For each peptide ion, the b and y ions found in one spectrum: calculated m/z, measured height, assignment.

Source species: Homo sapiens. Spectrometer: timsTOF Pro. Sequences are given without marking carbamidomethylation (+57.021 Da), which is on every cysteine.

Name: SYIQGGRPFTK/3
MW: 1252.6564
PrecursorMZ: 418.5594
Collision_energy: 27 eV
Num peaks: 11
251.103 40 b2
381.716 69 y7²⁺
445.746 70 y8²⁺
492.282 75 y4
554.283 61 b10²⁺
606.288 43 b6
648.383 49 y5
705.404 43 y6
762.389 49 b7
762.426 45 y7
890.484 100 y8

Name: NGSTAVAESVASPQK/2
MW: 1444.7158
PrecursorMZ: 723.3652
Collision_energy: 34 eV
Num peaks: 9
431.188 64 b5
459.256 86 y4
530.293 76 y5
716.394 85 y7
817.369 100 b9
845.436 66 y8
916.473 75 y9
987.474 58 b11
1274.659 37 y13

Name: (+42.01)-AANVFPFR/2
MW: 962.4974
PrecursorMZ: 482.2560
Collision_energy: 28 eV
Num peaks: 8
299.135 8 b3
322.187 29 y2
398.203 18 b4
419.240 75 y3
566.309 100 y4
665.377 63 y5
779.420 26 y6
850.457 20 y7

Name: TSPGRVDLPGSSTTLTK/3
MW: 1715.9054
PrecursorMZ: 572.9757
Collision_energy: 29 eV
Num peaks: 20
248.160 42 y2
282.174 32 y5²⁺
361.245 43 y3
369.206 50 y7²⁺
446.243 71 y9²⁺
462.292 38 y4
563.340 41 y5
598.331 37 b6
628.318 32 b13²⁺
650.372 31 y6
713.358 52 b7
716.394 21 y14²⁺
735.383 77 b15²⁺
737.404 62 y7
764.920 100 y15²⁺
794.425 68 y8
808.436 87 y16²⁺
826.442 55 b8
891.478 53 y9
1119.589 27 y11

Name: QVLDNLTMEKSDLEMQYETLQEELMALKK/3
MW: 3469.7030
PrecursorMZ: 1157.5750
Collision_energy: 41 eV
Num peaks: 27
228.134 100 b2
275.208 79 y2
388.292 48 y3
456.245 62 b4
459.329 40 y4
545.302 97 y9²⁺
570.288 76 b5
590.369 46 y5
601.844 72 y10²⁺
652.368 83 y11²⁺
683.372 50 b6
703.453 68 y6
784.420 38 b7
808.895 46 b14²⁺
832.496 45 y7
862.450 61 y14²⁺
874.416 74 b15²⁺
915.460 59 b8
961.539 52 y8
1084.498 7 b18²⁺
1089.597 33 y9
1150.063 92 y19²⁺
1202.681 59 y10
1259.630 44 b11
1303.729 53 y11
1506.698 29 b25²⁺
1662.806 38 b28²⁺

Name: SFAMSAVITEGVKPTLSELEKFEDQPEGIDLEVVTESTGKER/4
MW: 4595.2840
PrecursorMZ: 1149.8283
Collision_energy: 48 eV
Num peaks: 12
306.145 99 b3
489.278 45 y4
595.254 57 b6
677.358 100 y6
806.400 56 y7
907.448 46 y8
908.455 49 b9
929.973 100 y17²⁺
1006.516 59 y9
1051.516 60 y19²⁺
1105.585 33 y10
1305.654 91 b24²⁺

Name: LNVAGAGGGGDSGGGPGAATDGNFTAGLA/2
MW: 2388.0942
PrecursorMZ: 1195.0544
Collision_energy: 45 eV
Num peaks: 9
432.245 84 y5
455.261 100 b5
526.298 66 b6
579.314 43 y6
583.320 45 b7
966.453 70 y10
1037.490 28 y11
1127.508 40 b15
1423.656 8 b19

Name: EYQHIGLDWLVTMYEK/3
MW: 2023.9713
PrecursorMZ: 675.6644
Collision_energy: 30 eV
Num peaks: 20
276.155 34 y2
385.691 25 y6²⁺
421.214 17 b7²⁺
439.219 16 y3
442.233 39 y7²⁺
478.727 34 b8²⁺
558.231 28 b4
570.259 14 y4
571.767 27 b9²⁺
628.309 37 b10²⁺
671.307 100 y5
671.315 48 b5
728.336 17 b6
770.375 37 y6
841.420 22 b7
883.459 18 y7
956.447 14 b8
1069.539 18 y8
1142.526 18 b9
1184.566 22 y9

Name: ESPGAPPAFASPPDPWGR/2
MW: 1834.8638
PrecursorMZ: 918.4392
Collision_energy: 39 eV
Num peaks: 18
371.156 31 b4
442.193 75 b5
515.273 100 y4
539.246 46 b6
630.299 17 y5
707.336 15 b8
727.352 8 y6
824.405 36 y7
854.404 30 b9
911.437 65 y8
925.441 19 b10
982.474 43 y9
1012.473 23 b11
1109.526 29 b12
1129.542 46 y10
1200.580 21 y11
1297.632 28 y12
1394.685 30 y13

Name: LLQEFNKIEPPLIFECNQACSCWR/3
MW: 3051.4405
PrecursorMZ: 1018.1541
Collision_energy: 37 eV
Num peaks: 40
361.198 31 y2
484.277 39 b4
521.229 70 y3
541.219 63 y8²⁺
558.308 61 b9²⁺
606.835 54 b10²⁺
608.261 57 y4
621.234 48 y9²⁺
631.345 65 b5
655.361 42 b11²⁺
685.755 40 y10²⁺
711.903 53 b12²⁺
745.388 34 b6
759.290 32 y11²⁺
768.292 87 y5
768.445 100 b13²⁺
815.832 44 y12²⁺
839.329 62 y6
841.979 38 b14²⁺
872.374 59 y13²⁺
873.483 34 b7
906.501 56 b15²⁺
967.387 29 y7
969.426 31 y15²⁺
986.516 29 b16²⁺
986.567 43 b8
1033.948 44 y16²⁺
1043.537 34 b17²⁺
1081.430 41 y8
1090.490 17 y17²⁺
1107.567 34 b18²⁺
1115.609 64 b9
1143.085 30 b19²⁺
1223.101 37 b20²⁺
1241.461 26 y9
1370.503 49 y10
1422.799 6 b12
1517.572 28 y11
1535.883 13 b13
1630.656 34 y12

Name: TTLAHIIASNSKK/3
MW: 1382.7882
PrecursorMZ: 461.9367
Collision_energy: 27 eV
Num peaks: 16
275.208 34 y2
362.240 37 y3
374.222 31 y7²⁺
476.283 33 y4
499.293 11 y9²⁺
524.283 30 b5
534.812 74 y10²⁺
563.315 44 y5
591.354 86 y11²⁺
634.352 100 y6
637.367 34 b6
747.436 69 y7
860.520 40 y8
997.579 37 y9
1068.616 36 y10
1109.595 63 b11